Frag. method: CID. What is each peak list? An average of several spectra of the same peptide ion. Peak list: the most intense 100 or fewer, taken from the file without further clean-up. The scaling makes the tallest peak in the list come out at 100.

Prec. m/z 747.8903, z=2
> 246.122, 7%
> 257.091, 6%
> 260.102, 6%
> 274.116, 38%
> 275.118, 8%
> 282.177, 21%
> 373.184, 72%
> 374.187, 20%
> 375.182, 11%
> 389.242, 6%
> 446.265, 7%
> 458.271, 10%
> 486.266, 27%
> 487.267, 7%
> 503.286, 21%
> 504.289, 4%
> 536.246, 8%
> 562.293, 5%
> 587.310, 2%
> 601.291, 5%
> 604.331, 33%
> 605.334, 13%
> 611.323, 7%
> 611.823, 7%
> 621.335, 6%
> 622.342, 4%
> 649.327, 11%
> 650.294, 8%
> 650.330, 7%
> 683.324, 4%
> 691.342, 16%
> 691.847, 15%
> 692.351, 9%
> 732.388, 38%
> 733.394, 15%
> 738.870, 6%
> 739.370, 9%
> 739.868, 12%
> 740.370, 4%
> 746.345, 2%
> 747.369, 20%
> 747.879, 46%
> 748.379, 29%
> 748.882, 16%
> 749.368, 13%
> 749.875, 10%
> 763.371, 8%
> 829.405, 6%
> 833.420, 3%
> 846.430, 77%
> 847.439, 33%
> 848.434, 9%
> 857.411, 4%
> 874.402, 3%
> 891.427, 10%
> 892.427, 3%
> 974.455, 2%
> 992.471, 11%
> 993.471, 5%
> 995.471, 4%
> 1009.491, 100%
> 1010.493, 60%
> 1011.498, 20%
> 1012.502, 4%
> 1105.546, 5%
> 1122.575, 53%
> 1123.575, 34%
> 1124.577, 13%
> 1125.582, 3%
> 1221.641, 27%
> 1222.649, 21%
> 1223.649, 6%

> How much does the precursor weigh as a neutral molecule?
Applying (m/z − 1.00728) × 2 yields 1493.766 Da.

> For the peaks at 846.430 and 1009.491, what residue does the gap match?
A gap of 163.061 fits tyrosine (Y), residue mass 163.063.

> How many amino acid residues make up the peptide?
Residue count: 13.

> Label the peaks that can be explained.
* 389.242 = y3
* 446.265 = y4
* 503.286 = y5
* 604.331 = y6
* 732.388 = y7
* 846.430 = y8
* 1009.491 = y9
* 1122.575 = y10
* 1221.641 = y11
* 611.323 = y11²⁺
* 691.342 = y12²⁺
* 274.116 = b2
* 373.184 = b3
* 486.266 = b4
* 649.327 = b5
* 763.371 = b6
* 891.427 = b7
* 992.471 = b8
* 587.310 = y6-NH3
* 829.405 = y8-NH3
* 1105.546 = y10-NH3
* 874.402 = b7-NH3
* 974.455 = b8-H2O
* 246.122 = a2
* 458.271 = a4
* 621.335 = a5
* 738.870 = precursor-H2O²⁺
* 739.370 = precursor-NH3²⁺
* 747.879 = precursor²⁺
* 260.102 = internal-C[+57.0215]V
* 536.246 = internal-C[+57.0215]VIY
* 275.118 = b2 M+1
* 374.187 = b3 M+1
* 487.267 = b4 M+1
* 504.289 = y5 M+1
* 605.334 = y6 M+1
* 611.823 = y11²⁺ M+1
* 622.342 = a5 M+1
* 650.330 = b5 M+1
* 691.847 = y12²⁺ M+1
* 692.351 = y12²⁺ M+2
* 733.394 = y7 M+1
* 739.868 = precursor-NH3²⁺ M+1
* 740.370 = precursor-NH3²⁺ M+2
* 748.379 = precursor²⁺ M+1
* 748.882 = precursor²⁺ M+2
* 847.439 = y8 M+1
* 848.434 = y8 M+2
* 892.427 = b7 M+1
* 993.471 = b8 M+1
* 1010.493 = y9 M+1
* 1011.498 = y9 M+2
* 1012.502 = y9 M+3
* 1123.575 = y10 M+1
* 1124.577 = y10 M+2
* 1125.582 = y10 M+3
* 1222.649 = y11 M+1
* 1223.649 = y11 M+2

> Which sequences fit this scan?
LC[+57.0215]VIYNQTGGTLR 0.99